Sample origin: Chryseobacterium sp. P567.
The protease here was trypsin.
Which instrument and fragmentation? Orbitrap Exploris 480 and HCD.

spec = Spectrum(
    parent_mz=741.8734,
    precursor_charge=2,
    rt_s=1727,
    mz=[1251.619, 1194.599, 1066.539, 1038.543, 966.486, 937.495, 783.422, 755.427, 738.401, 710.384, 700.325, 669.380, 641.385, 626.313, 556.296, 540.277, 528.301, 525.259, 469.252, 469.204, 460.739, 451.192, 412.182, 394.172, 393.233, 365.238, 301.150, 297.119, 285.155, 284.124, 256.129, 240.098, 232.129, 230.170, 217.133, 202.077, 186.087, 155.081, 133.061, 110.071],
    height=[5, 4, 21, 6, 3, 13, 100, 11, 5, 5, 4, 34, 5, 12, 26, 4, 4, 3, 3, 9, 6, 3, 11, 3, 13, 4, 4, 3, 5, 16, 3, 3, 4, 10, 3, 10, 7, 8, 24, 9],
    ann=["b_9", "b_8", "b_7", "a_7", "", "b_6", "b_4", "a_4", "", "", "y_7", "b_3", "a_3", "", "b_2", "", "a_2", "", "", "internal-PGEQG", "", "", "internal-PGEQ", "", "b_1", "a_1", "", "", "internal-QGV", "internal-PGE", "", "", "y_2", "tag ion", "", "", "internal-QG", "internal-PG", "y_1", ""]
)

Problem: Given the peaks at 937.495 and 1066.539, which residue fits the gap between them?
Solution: The gap comes to 129.044. The residue that fits is glutamate (E), residue mass 129.043.

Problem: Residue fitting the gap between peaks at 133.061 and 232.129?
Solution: The gap amounts to 99.068; the matching residue is valine (V) at residue mass 99.068.

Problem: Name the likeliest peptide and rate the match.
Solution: [+229.1629]-YYLNPGEQGVN [very strong, 99%]

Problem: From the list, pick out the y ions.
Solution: y1, y2 and y7.

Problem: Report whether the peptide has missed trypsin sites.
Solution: No missed sites.

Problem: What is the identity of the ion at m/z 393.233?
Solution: It is b_1 at m/z 393.233: the first residue (Y), charge 1+.